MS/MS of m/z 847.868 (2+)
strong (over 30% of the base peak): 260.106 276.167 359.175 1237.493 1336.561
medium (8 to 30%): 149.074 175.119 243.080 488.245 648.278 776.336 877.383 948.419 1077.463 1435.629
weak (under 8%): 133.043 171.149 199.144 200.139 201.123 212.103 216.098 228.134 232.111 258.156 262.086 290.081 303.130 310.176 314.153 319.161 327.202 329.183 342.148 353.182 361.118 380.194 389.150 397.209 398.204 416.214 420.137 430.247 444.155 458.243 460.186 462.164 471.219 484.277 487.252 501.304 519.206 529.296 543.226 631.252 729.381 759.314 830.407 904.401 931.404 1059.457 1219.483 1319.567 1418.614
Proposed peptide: MQVVC[Carbamidomethyl]EATQC[Carbamidomethyl]PDTR [high]
Modifications: carbamidomethylation on C5 and carbamidomethylation on C10
Bond coverage: 11 of 13
From protein: Importin subunit beta-1 (KPNB1, Q14974)
Protein positions: 219-232
Organism: Homo sapiens
Peak labels:
immonium C(cam) 133.043
internal VV-CO 171.149
y1 175.119
internal VV 199.144
internal QV-CO 200.139
internal QV 228.134
a2 232.111
b2-NH3 243.080
y2-H2O 258.156
b2 260.106
internal C[Carbamidomethyl]E-CO 262.086
y2 276.167
internal C[Carbamidomethyl]E 290.081
internal QVV 327.202
b3-NH3 342.148
b3 359.175
internal C[Carbamidomethyl]EA 361.118
internal VC[Carbamidomethyl]E 389.150
a4 430.247
b4 458.243
internal VC[Carbamidomethyl]EA 460.186
internal C[Carbamidomethyl]EAT 462.164
y4-NH3 471.219
y4 488.245
y5-NH3 631.252
y5 648.278
y6-NH3 759.314
y6 776.336
y7 877.383
y8 948.419
y9-H2O 1059.457
y9 1077.463
y10-H2O 1219.483
y10 1237.493
y11 1336.561
y12-NH3 1418.614
y12 1435.629

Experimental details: Sample species: Homo sapiens. Sample details: clinical group: histologically normal; time: adult; material: monocytes; extract: basic reversed-phase peptide fractionation; method: basic reversed-phase fractionation, LTQ Orbitrap Elite; fraction: 23. Dissociation method: HCD.